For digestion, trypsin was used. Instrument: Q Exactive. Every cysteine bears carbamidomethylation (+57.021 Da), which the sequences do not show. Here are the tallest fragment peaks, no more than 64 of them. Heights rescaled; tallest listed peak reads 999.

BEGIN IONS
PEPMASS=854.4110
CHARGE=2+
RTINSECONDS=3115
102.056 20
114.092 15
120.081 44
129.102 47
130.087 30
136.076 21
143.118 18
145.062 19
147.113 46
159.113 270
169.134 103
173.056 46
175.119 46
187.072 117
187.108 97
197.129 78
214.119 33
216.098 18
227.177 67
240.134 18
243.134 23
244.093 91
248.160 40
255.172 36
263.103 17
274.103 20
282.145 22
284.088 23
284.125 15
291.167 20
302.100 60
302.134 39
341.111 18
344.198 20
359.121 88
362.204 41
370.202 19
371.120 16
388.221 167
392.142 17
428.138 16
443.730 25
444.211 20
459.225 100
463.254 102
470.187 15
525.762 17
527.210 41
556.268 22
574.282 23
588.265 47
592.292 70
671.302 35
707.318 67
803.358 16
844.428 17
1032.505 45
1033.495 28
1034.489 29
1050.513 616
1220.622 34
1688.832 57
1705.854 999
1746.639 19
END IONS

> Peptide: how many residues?
16 residues.

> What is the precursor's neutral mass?
1706.807 Da, i.e. (m/z − 1.00728) × 2.

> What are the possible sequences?
SVDGEGLPVFDETNTK
Confidence: secure

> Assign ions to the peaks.
147.113: y1+; 248.160: y2+; 362.204: y3+; 463.254: y4+; 592.292: y5+; 707.318: y6+; 1050.513: y9+; 525.762: y9++; 1220.622: y11+; 187.108: b2+; 302.134: b3+; 129.102: y1-H2O+; 130.087: y1-NH3+; 344.198: y3-H2O+; 574.282: y5-H2O+; 1032.505: y9-H2O+; 1033.495: y9-NH3+; 284.125: b3-H2O+; 470.187: b5-H2O+; 527.210: b6-H2O+; 159.113: a2+; 244.093: int. GEG; 284.088: int. DGE-H2O; 302.100: int. DGE; 359.121: int. DGEG; 392.142: int. FDE; 459.225: int. PVFD; 588.265: int. PVFDE; 102.056: E immonium; 120.081: F immonium

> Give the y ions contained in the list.
y1, y2, y3, y4, y5, y6, y9 and y11.

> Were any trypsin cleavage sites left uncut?
None present.

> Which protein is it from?
Uncharacterized protein (HMPREF9195_01318, A0AA87NPZ7, Treponema medium), residues 48 to 63.

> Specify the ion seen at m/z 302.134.
At m/z 302.134 the ion is b3+, which denotes the first 3 residues (SVD), charge 1+.